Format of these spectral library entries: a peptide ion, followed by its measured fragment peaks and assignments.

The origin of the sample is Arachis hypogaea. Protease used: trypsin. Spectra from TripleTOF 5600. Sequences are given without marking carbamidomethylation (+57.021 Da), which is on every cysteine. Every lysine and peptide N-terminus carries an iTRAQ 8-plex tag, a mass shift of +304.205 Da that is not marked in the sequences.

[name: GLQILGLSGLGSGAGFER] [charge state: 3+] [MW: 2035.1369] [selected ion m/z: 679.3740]
peak_mz, Rel. Int., Ion
110.0734, 180, 
136.0766, 580, 
143.1193, 250, 
145.1083, 218, 
159.1004, 250, 
175.1165, 382, y1
201.1826, 619, 
215.1389, 184, 
219.1948, 420, 
255.0876, 453, 
287.1354, 189, y2-NH3
288.2048, 188, 
302.1903, 161, 
305.2104, 198, intact tag
330.1630, 143, 
334.1453, 130, 
341.1478, 153, 
362.2274, 307, b1
362.2475, 143, 
374.2347, 159, 
418.2897, 287, 
419.2529, 160, 
420.2176, 143, 
441.2146, 143, 
444.2850, 125, 
451.3120, 835, 
465.2375, 269, 
475.3027, 180, 
475.3209, 145, b2
476.3236, 197, 
522.3672, 125, 
547.3496, 125, 
550.4019, 125, 
583.3057, 130, 
603.3525, 959, 
603.3799, 999, b3
603.4163, 127, 
605.3550, 128, 
614.4054, 130, 
636.3105, 234, y6
661.3699, 143, 
715.4606, 161, 
716.4477, 979, b4
723.3389, 307, y7
745.4549, 130, 
762.4183, 184, 
780.3365, 162, 
780.3612, 705, y8
780.3830, 235, 
790.4263, 397, 
809.4431, 147, 
820.4064, 183, 
829.5276, 322, 
861.4686, 131, 
886.5624, 807, b6
893.4481, 147, y9
903.4998, 162, 
904.5291, 130, 
950.4438, 311, 
950.4747, 401, y10
1037.4827, 287, y11
1037.5264, 291, 
1143.6737, 143, 
1207.6147, 290, y13
//
P(correct): 0.99

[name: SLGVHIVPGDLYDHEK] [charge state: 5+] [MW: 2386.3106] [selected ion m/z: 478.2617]
peak_mz, Rel. Int., Ion
110.0725, 999, imm H
136.0770, 197, imm Y
139.0865, 60, 
141.0969, 57, 
143.1010, 98, 
145.1109, 89, 
147.1109, 70, 
161.1097, 45, 
163.1073, 48, 
173.1310, 45, 
175.1209, 84, 
183.1124, 56, 
188.1500, 58, 
201.1233, 74, 
201.1822, 228, 
203.1858, 93, 
205.1902, 101, 
219.1925, 158, 
221.1963, 60, 
223.1590, 95, 
223.2014, 52, 
253.0968, 151, 
258.1457, 60, 
267.1112, 48, 
270.1122, 242, 
276.1479, 50, 
294.1523, 76, int GVH
305.2094, 72, 
305.2119, 252, intact tag
332.2061, 58, 
345.2223, 54, 
355.2030, 53, 
362.2290, 64, 
374.2265, 159, 
379.2514, 45, 
392.2412, 168, b1
398.1419, 53, 
404.2812, 55, 
407.2341, 55, 
416.1571, 60, int YDH
451.3102, 162, y1
451.3333, 91, 
487.3099, 59, b2-H2O
505.3219, 76, b2
520.3223, 50, 
544.3394, 82, b3-H2O
557.3644, 67, 
562.3474, 563, b3
580.3593, 110, y2
580.3868, 52, 
633.4042, 98, 
633.4288, 101, 
634.3286, 72, 
634.3568, 69, 
661.3884, 118, 
661.4184, 501, b4
661.4522, 95, 
717.4113, 95, 
717.4187, 50, y3
770.5110, 47, 
798.4731, 357, b5
798.4948, 72, 
832.4336, 45, y4
1377.6962, 62, y9
//
P(correct): 0.99

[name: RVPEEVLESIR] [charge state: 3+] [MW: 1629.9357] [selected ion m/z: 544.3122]
peak_mz, Rel. Int., Ion
102.0552, 56, imm E
112.0880, 78, imm R-NH3
141.0952, 53, 
158.0931, 123, y1-NH3
159.1033, 43, 
173.1285, 163, 
175.1189, 360, y1
185.1645, 41, 
199.1080, 113, 
201.1241, 86, 
201.1812, 112, 
215.1388, 49, 
219.1916, 56, 
227.1027, 154, 
243.1341, 99, 
259.0962, 43, 
271.1770, 98, y2-NH3
288.2007, 41, y2
304.2255, 79, 
305.2101, 99, intact tag
312.1561, 76, 
322.2378, 76, 
356.1467, 153, int PEE
358.2094, 56, y3-NH3
375.2383, 264, y3
419.2882, 52, 
444.2831, 641, 
455.2235, 57, 
461.3090, 271, b1
504.2788, 198, y4
515.3420, 54, 
515.3646, 82, 
560.3800, 42, b2
617.3660, 292, y5
618.3530, 73, 
716.4359, 187, y6
743.9339, 42, 
758.4794, 115, a4
786.4647, 84, 
786.4728, 127, b4
827.4543, 41, y7-H2O
845.4495, 91, 
845.4816, 132, y7
887.5334, 57, 
898.4967, 43, b5-NH3
915.5031, 167, 
915.5111, 350, 
915.5290, 161, b5
956.5118, 41, y8-H2O
974.4892, 45, 
974.5182, 59, y8
986.5903, 57, a6
1014.5580, 78, 
1014.5828, 286, 
1014.5861, 74, b6
1014.6252, 47, 
1071.5558, 133, y9
1071.5957, 47, 
1072.5770, 43, 
1127.6648, 123, b7
1256.7133, 109, b8
1325.7324, 56, b9-H2O
1487.8286, 66, 
1630.9333, 999, parent
//
P(correct): 0.99

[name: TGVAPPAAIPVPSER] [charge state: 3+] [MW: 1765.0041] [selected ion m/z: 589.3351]
peak_mz, Rel. Int., Ion
110.0715, 451, 
136.0753, 500, 
138.0358, 160, 
141.1010, 193, 
143.1042, 173, 
145.1015, 341, 
147.1093, 175, 
158.0940, 111, y1-NH3
161.1136, 118, 
162.0955, 125, 
163.0986, 199, 
163.1124, 150, 
169.0979, 154, 
169.1337, 156, 
175.1197, 346, y1
201.1821, 476, 
203.1861, 228, 
219.1926, 389, 
221.1921, 129, 
240.1329, 124, int PAA
266.1510, 247, int APP
305.2054, 178, 
305.2106, 111, intact tag
314.1334, 85, int PSE
319.2355, 154, 
323.2281, 204, 
337.1957, 141, 
362.2298, 117, 
374.1677, 98, y3-NH3
388.2484, 184, 
404.2801, 106, 
406.2572, 100, b1
418.3023, 268, 
451.3153, 248, 
452.2885, 92, 
463.2733, 272, b2
463.2908, 160, 
471.2123, 241, y4-NH3
471.2394, 105, 
488.2341, 142, 
488.2491, 321, y4
519.3484, 117, 
534.3438, 142, 
547.3505, 99, 
562.3405, 451, 
562.3569, 130, b3
562.3699, 180, 
597.3024, 107, 
604.3932, 154, 
633.3617, 339, 
633.3858, 590, b4
633.4037, 492, 
645.3691, 158, 
647.3741, 129, 
667.3434, 98, y6-NH3
684.3694, 999, y6
684.4138, 87, 
685.3888, 136, 
730.4382, 141, b5
898.5350, 94, b7
940.5562, 118, 
969.5567, 105, b8
1036.5535, 132, 
1046.5278, 205, 
//
P(correct): 0.99

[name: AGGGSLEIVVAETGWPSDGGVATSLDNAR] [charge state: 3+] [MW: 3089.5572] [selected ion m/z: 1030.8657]
peak_mz, Rel. Int., Ion
136.0754, 198, 
141.0946, 132, 
145.1020, 137, 
147.1084, 161, 
159.0915, 167, imm W
175.1209, 99, y1
187.0878, 106, 
201.1771, 254, 
201.1916, 130, 
219.1927, 214, 
247.1302, 249, 
259.0978, 100, 
274.1184, 142, 
302.1183, 217, 
303.1158, 99, 
329.1424, 99, int DGGV
360.1941, 264, y3
376.2473, 106, b1
401.1820, 180, 
418.2900, 218, 
451.3155, 565, 
475.2231, 102, y4
485.2415, 117, 
495.2714, 124, 
513.2419, 123, 
550.3722, 105, 
565.3532, 143, 
634.3253, 109, 
634.3536, 124, b5
677.4767, 135, 
695.3557, 117, 
696.3903, 113, 
747.4228, 142, b6
820.4133, 99, 
876.4339, 336, 
876.4606, 581, b7
876.4871, 100, 
876.4928, 436, 
924.9965, 142, 
946.4904, 135, y9
974.4529, 112, 
974.4819, 212, 
983.5124, 117, 
988.5444, 154, 
989.5322, 131, 
989.5653, 329, b8
1003.5394, 101, 
1003.5916, 403, 
1003.6243, 186, 
1003.6571, 111, 
1060.5312, 285, y11
1060.5656, 149, 
1060.6113, 99, 
1074.5695, 130, 
1088.6049, 310, 
1088.6222, 260, b9
1088.6388, 204, 
1187.7025, 137, b10
1258.7393, 97, b11
1262.6222, 118, y13
1359.5917, 258, 
1359.6357, 999, y14
1359.6777, 339, 
2372.0876, 170, 
//
P(correct): 0.99